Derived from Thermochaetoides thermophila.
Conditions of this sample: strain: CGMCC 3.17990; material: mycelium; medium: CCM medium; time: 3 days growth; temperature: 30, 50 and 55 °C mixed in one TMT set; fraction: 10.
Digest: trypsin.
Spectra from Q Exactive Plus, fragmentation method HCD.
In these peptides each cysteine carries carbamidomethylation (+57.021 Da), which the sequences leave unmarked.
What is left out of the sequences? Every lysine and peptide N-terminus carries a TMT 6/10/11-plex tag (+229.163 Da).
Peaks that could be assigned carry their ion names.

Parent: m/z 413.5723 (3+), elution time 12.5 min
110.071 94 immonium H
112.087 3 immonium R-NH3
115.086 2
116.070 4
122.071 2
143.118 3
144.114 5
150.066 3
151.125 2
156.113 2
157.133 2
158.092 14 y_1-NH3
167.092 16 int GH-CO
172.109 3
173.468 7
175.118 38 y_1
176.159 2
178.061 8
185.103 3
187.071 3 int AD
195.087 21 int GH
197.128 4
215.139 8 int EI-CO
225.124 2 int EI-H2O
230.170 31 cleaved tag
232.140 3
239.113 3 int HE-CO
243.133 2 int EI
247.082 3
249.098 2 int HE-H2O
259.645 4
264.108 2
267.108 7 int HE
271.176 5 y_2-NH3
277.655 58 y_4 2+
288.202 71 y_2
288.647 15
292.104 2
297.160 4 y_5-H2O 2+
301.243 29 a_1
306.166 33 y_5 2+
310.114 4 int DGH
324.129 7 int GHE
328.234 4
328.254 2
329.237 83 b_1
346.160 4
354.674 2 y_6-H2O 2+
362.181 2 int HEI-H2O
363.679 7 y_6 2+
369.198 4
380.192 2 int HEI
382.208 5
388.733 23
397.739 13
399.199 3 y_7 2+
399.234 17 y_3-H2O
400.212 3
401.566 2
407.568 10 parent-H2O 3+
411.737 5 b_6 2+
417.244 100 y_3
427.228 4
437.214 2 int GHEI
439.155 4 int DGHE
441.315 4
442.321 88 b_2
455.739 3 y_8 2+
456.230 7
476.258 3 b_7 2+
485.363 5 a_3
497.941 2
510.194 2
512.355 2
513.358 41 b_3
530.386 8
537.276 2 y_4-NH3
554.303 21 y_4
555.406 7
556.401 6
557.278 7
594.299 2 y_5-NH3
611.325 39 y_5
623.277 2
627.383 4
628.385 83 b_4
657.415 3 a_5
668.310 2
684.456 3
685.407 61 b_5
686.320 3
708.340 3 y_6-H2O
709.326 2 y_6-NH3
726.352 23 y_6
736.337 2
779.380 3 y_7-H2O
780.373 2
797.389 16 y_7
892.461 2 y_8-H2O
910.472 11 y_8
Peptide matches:
1. VLADGHEIR - high
Formula: C51[13C]4H92N15[15N]O16
Theoretical neutral mass: 1237.6982 Da
Matched intensity: 84%
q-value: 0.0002
Protein: 2-deoxy-D-gluconate 3-dehydrogenase-like protein (CTHT_0011470, G0S0W4)
Location: 85-93
Neutral mass: 1237.695 Da
Further peaks fit a co-eluting peptide: VILETSHGR (3+), giving 232.140 y_2, 369.198 y_3, 456.230 y_4, 555.406 b_3, 557.278 y_5, 686.320 y_6